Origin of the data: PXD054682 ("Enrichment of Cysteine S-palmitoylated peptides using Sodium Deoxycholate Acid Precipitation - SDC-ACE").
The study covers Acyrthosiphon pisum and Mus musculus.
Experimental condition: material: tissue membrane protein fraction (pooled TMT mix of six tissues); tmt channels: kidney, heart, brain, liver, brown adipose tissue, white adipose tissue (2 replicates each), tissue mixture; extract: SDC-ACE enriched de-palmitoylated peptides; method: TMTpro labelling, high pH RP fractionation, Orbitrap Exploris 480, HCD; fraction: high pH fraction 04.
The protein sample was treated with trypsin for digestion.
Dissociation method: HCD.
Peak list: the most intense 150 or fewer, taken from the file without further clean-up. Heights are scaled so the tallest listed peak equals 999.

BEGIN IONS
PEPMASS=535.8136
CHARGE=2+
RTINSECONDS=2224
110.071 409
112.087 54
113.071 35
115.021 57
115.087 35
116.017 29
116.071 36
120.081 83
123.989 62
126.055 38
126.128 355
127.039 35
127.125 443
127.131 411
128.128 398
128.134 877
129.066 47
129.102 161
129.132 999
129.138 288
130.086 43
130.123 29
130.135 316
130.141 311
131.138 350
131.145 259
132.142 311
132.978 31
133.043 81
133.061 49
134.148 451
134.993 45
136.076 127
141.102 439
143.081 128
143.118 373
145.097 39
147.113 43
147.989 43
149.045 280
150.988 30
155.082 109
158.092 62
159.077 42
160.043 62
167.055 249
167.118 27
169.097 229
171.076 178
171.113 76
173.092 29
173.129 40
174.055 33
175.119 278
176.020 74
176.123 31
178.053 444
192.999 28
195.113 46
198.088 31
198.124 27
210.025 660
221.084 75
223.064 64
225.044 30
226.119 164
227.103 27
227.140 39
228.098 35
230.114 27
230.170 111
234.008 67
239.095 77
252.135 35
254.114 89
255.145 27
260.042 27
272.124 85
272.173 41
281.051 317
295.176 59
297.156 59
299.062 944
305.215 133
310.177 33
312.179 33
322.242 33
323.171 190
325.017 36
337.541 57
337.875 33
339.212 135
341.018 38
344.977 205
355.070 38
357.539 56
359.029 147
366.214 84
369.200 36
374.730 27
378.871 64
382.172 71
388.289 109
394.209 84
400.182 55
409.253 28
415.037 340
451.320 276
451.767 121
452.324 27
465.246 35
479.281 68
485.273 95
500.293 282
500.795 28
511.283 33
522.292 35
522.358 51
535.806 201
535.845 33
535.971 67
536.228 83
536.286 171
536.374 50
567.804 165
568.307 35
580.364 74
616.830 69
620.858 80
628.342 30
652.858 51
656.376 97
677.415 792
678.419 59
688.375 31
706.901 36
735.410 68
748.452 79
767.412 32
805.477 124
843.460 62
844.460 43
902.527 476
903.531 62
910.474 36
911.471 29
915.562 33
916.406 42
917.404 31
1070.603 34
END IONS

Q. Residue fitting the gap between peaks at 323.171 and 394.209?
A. The spacing of 71.038 matches alanine (A), whose residue mass is 71.037.

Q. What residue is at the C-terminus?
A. K, that is, lysine.

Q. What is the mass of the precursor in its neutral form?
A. Multiplying (m/z − 1.00728) by 2 gives a neutral mass of 1069.613 Da.

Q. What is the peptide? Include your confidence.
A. APPGAPEK[TMTpro]
Est. probability: 99%
Runners-up: none

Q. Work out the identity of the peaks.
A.
129.132,reporter ion
128.134,reporter ion
677.415,y3
902.527,y6
134.148,reporter ion
127.125,reporter ion
141.102,a2
127.131,reporter ion
128.128,reporter ion
126.128,reporter ion
131.138,reporter ion
130.135,reporter ion
132.142,reporter ion
130.141,reporter ion
129.138,reporter ion
500.293,y7++
451.320,y1
131.145,reporter ion
169.097,b2
323.171,b4
226.119,PGA internal
305.215,intact tag
805.477,y5
451.767,y6++
394.209,b5
366.214,y4-NH3++
748.452,y4
580.364,y2
903.531,y6 isotope
295.176,a4
678.419,y3 isotope
252.135,PPG internal
500.795,y7++ isotope
452.324,y1 isotope
374.730,y4++